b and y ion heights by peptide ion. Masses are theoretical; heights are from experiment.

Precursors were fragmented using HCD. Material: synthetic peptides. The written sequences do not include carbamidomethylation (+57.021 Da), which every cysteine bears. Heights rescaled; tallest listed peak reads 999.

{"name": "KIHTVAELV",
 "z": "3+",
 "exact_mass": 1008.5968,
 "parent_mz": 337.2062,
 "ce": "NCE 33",
 "mz_values": [118.086, 231.170, 240.650, 242.186, 290.184, 325.703, 379.245, 390.224, 480.293, 579.361, 650.398, 779.441],
 "intensity_values": [999, 29, 42, 66, 112, 335, 139, 113, 152, 116, 181, 199],
 "ann": ["y1+", "y2+", "b4++", "b2+", "b5++", "b6++", "b3+", "b7++", "b4+", "b5+", "b6+", "b7+"]}

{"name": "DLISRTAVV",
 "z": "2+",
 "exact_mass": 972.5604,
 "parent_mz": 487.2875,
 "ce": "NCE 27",
 "mz_values": [118.086, 217.155, 229.118, 288.192, 342.202, 343.695, 373.232, 379.214, 389.239, 428.748, 429.774, 545.341, 585.336, 632.373, 686.383, 745.457, 757.420, 856.489],
 "intensity_values": [273, 143, 463, 3, 58, 19, 80, 62, 4, 31, 5, 55, 42, 792, 45, 999, 585, 583],
 "ann": ["y1+", "y2+", "b2+", "y3+", "b3+", "b6++", "y7++", "b7++", "y4+", "b8++", "y8++", "y5+", "b5+", "y6+", "b6+", "y7+", "b7+", "b8+"]}

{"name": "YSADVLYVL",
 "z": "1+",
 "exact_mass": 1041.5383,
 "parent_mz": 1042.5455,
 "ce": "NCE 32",
 "mz_values": [132.102, 231.170, 251.103, 322.140, 394.234, 437.167, 536.235, 649.319, 812.383, 911.451],
 "intensity_values": [13, 95, 219, 58, 18, 999, 495, 538, 185, 30],
 "ann": ["y1+", "y2+", "b2+", "b3+", "y3+", "b4+", "b5+", "b6+", "b7+", "b8+"]}

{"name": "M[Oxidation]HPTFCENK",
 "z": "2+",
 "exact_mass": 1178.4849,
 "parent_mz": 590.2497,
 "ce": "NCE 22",
 "mz_values": [147.113, 261.156, 285.102, 382.154, 390.198, 448.203, 483.202, 516.732, 550.229, 630.270, 697.297, 790.301, 798.345, 895.398, 919.344, 1033.387],
 "intensity_values": [20, 98, 736, 11, 15, 17, 12, 27, 35, 15, 19, 15, 27, 999, 84, 32],
 "ann": ["y1+", "y2+", "b2+", "b3+", "y3+", "y7++", "b4+", "y8++", "y4+", "b5+", "y5+", "b6+", "y6+", "y7+", "b7+", "b8+"]}

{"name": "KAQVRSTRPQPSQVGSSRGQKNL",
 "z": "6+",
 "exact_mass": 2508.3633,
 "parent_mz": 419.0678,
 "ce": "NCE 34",
 "mz_values": [132.102, 200.139, 246.145, 384.891, 445.246, 446.253, 473.757, 488.939, 523.291, 576.833, 668.876],
 "intensity_values": [220, 53, 159, 405, 191, 999, 929, 155, 149, 150, 409],
 "ann": ["y1+", "b2+", "y2+", "b10+++", "y8++", "b12+++", "y9++", "b13+++", "y10++", "b10++", "b12++"]}

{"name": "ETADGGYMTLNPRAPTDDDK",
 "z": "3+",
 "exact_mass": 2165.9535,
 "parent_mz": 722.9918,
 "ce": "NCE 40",
 "mz_values": [147.113, 231.098, 262.140, 377.167, 492.194, 507.746, 564.768, 621.310, 671.833, 690.294, 737.354, 761.331, 917.432, 933.420, 1014.485, 1128.528, 1241.612, 1342.660, 1473.700],
 "intensity_values": [991, 369, 999, 236, 176, 128, 172, 233, 320, 270, 164, 132, 125, 155, 608, 270, 226, 304, 162],
 "ann": ["y1+", "b2+", "y2+", "y3+", "y4+", "y9++", "y10++", "y11++", "y12++", "y6+", "y13++", "y7+", "y8+", "y17++", "y9+", "y10+", "y11+", "y12+", "y13+"]}

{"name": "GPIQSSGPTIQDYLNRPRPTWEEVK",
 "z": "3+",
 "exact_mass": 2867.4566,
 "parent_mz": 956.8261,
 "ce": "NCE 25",
 "mz_values": [147.113, 155.081, 246.181, 268.166, 375.224, 396.224, 483.256, 570.288, 571.304, 627.310, 762.918, 825.410, 844.449, 864.439, 888.446, 901.963, 938.494, 965.992, 991.016, 1022.534, 1073.058, 1121.584, 1141.600, 1150.095, 1181.580, 1193.611, 1237.127, 1247.627, 1301.156, 1312.149, 1357.698, 1361.683],
 "intensity_values": [100, 460, 227, 281, 28, 289, 113, 91, 12, 66, 12, 20, 295, 15, 19, 26, 132, 55, 16, 21, 12, 313, 23, 486, 65, 498, 999, 49, 546, 202, 128, 90],
 "ann": ["y1+", "b2+", "y2+", "b3+", "y3+", "b4+", "b5+", "b6+", "y9++", "b7+", "y12++", "b9+", "y13++", "b16++", "y7+", "y14++", "b10+", "y15++", "b18++", "y16++", "y17++", "y18++", "y9+", "y19++", "b12+", "y20++", "y21++", "b22++", "y22++", "b23++", "y23++", "b24++"]}

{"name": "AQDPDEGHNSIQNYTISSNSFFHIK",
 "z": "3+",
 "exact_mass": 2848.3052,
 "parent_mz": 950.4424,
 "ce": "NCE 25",
 "mz_values": [147.113, 200.103, 260.197, 315.130, 397.256, 646.779, 703.800, 778.425, 779.388, 785.332, 835.856, 843.418, 979.500, 1066.532, 1164.492, 1179.616, 1268.099, 1280.663, 1295.565, 1325.612, 1406.593, 1443.727, 1557.770],
 "intensity_values": [69, 299, 62, 440, 83, 76, 250, 92, 100, 445, 287, 112, 335, 999, 204, 507, 775, 652, 103, 514, 86, 76, 78],
 "ann": ["y1+", "b2+", "y2+", "b3+", "y3+", "b12++", "b13++", "y6+", "y13++", "b14++", "b15++", "y14++", "y8+", "y9+", "b11+", "y10+", "y22++", "y11+", "b23++", "y23++", "b13+", "y12+", "y13+"]}